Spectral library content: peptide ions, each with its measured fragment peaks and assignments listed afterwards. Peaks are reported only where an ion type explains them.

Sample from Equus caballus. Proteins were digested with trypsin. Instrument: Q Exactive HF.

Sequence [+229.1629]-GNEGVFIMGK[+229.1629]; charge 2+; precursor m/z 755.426
230.170=1.000 "whole tag";
376.275=0.266 "y1+";
833.434=0.152 "b6+";
686.367=0.125 "b5+";
564.337=0.123 "y3+";
120.081=0.122 "immonium F";
433.297=0.120 "y2+";
587.299=0.092 "b4+";
946.519=0.091 "b7+";
658.371=0.088 "a5+";
824.490=0.088 "y5+";
530.277=0.075 "b3+";
677.421=0.067 "y4+";
502.282=0.050 "a3+";
980.579=0.047 "y7+";
1077.559=0.046 "b8+";
287.191=0.045 "b1+";
401.234=0.043 "b2+";
805.439=0.038 "a6+";
746.915=0.025 "precursor-NH3++";
918.524=0.024 "a7+";
1134.579=0.024 "b9+"
Reliability: 0.99

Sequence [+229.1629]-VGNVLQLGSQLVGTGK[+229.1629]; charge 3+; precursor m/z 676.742
591.366=1.000 "y4+";
230.170=0.724 "whole tag";
599.371=0.704 "b4+";
840.514=0.683 "b6+";
712.455=0.511 "b5+";
690.434=0.474 "y5+";
433.297=0.352 "y2+";
376.275=0.284 "y1+";
534.345=0.226 "y3+";
500.303=0.178 "b3+";
242.150=0.161 "internal-LQ";
953.598=0.144 "b7+";
571.376=0.123 "a4+";
803.517=0.119 "y6+";
573.355=0.117 "y4-H2O+";
216.098=0.113 "internal-SQ";
1010.618=0.092 "b8+";
1097.652=0.081 "b9+";
386.203=0.079 "internal-QLGS";
1225.710=0.067 "b10+";
812.519=0.066 "a6+";
171.113=0.063 "internal-LG";
273.119=0.063 "internal-GSQ";
214.155=0.062 "internal-LQ-CO";
672.424=0.062 "y5-H2O+";
1079.639=0.057 "b9-H2O+";
255.109=0.054 "internal-GSQ-H2O"
Reliability: 0.99

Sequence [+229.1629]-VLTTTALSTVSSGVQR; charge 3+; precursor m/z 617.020
633.331=1.000 "y6+";
816.503=0.749 "b6+";
230.170=0.525 "whole tag";
727.455=0.520 "b5-H2O+";
745.465=0.515 "b5+";
175.119=0.511 "y1+";
920.479=0.478 "y9+";
732.399=0.405 "y7+";
546.300=0.320 "y5+";
833.447=0.284 "y8+";
543.370=0.261 "b3+";
644.417=0.260 "b4+";
798.492=0.250 "b6-H2O+";
442.322=0.221 "b2+";
626.407=0.205 "b4-H2O+";
459.267=0.203 "y4+";
329.238=0.196 "b1+";
286.151=0.183 "y2-NH3+";
173.128=0.146 "internal-LS-CO";
929.587=0.115 "b7+";
158.092=0.089 "y1-NH3+";
998.609=0.072 "b8-H2O+";
201.123=0.070 "internal-LS";
301.243=0.067 "a1+";
788.508=0.065 "a6+";
525.360=0.055 "b3-H2O+";
331.161=0.049 "internal-VSSG";
1033.562=0.047 "y10+"
Reliability: 0.99

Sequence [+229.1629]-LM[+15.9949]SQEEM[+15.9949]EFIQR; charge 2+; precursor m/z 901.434
230.170=1.000 "whole tag";
869.939=0.894 "precursor-CH4SO++ M+1";
869.437=0.760 "precursor-CH4SO++";
315.259=0.714 "a1+";
175.119=0.590 "y1+";
343.254=0.584 "b1+";
563.329=0.348 "y4+";
120.081=0.305 "immonium F";
1248.585=0.256 "y10-CH4SO+";
286.151=0.209 "y2-NH3+";
899.466=0.208 "b6-CH4SO+";
775.409=0.202 "y6-CH4SO+";
426.291=0.190 "b2-CH4SO+";
770.423=0.188 "b5-CH4SO+";
904.452=0.147 "y7-CH4SO+";
1175.545=0.146 "b8-CH4SO+";
641.382=0.117 "b4-CH4SO+";
1161.552=0.115 "y9-CH4SO+";
303.177=0.115 "y2+";
490.289=0.115 "b2+";
692.372=0.113 "y5+";
834.422=0.090 "b5+";
399.235=0.085 "y3-NH3+";
513.323=0.084 "b3-CH4SO+";
963.465=0.082 "b6+";
1033.496=0.071 "y8-CH4SO+";
1395.618=0.069 "y11-CH4SO+";
158.092=0.068 "y1-NH3+";
1322.613=0.063 "b9-CH4SO+";
416.261=0.059 "y3+";
705.379=0.057 "b4+"
Reliability: 0.99